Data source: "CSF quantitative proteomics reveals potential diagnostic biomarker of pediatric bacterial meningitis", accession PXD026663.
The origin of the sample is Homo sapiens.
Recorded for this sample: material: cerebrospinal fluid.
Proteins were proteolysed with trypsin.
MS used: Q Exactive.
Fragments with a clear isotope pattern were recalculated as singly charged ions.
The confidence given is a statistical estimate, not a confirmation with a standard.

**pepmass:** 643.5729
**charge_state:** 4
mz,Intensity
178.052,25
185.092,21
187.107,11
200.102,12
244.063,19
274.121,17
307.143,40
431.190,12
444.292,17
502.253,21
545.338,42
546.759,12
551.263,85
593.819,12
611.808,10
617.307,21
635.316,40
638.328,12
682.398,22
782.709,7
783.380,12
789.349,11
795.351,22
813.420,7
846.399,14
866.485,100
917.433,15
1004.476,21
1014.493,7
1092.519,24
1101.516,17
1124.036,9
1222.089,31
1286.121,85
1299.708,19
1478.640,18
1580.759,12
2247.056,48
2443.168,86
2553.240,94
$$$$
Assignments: no assignments
Leading candidate: no peptide assigned
Precursor neutral mass: 2570.262 Da